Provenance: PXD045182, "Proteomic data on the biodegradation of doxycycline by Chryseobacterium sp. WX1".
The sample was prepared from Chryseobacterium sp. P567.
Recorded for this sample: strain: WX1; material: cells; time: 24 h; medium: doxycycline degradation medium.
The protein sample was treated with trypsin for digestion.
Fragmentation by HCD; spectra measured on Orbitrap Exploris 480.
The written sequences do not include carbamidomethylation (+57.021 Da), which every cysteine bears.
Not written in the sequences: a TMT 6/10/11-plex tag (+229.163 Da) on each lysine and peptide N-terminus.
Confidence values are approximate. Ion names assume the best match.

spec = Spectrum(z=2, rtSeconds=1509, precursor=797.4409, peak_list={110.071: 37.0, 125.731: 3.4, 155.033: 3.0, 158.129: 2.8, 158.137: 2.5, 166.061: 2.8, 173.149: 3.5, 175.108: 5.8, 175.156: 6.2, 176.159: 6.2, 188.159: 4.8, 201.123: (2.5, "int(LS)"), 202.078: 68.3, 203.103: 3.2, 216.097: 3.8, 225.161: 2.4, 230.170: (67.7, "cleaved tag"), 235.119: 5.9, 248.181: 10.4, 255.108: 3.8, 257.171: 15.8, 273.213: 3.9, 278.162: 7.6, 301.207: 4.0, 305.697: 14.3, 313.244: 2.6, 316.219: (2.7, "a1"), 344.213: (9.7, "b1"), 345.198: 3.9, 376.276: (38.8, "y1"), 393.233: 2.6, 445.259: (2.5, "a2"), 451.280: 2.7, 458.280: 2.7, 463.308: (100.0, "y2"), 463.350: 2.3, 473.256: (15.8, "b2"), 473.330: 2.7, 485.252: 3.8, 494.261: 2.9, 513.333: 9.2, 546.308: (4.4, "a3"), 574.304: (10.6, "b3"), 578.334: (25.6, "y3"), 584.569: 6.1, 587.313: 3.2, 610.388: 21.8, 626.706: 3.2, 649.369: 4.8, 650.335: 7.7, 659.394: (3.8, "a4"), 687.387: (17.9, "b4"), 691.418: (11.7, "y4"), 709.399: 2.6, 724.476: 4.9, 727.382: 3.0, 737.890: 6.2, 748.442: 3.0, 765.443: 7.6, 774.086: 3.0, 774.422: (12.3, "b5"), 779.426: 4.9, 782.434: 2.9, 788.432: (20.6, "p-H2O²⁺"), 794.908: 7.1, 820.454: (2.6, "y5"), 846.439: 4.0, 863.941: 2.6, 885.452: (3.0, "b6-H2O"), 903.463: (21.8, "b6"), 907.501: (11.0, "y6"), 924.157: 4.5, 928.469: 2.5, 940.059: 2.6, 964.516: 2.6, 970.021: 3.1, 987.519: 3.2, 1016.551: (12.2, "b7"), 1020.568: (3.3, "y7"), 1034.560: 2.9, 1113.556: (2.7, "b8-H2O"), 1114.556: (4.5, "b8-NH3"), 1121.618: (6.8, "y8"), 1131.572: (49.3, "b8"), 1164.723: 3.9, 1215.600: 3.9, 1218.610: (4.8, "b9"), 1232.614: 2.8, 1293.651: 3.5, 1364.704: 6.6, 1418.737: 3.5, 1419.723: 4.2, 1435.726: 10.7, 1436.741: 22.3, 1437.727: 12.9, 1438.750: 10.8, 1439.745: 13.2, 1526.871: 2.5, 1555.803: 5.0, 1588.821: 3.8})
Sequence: NETLSELN[+0.9840]SK
Certainty: 99%
Mods: deamidation on N8
Bond coverage: 9 of 9
Source protein: Zinc ribbon domain protein (CRDW_39130, A0A1N7NI80)
Measured neutral mass: 1592.867 Da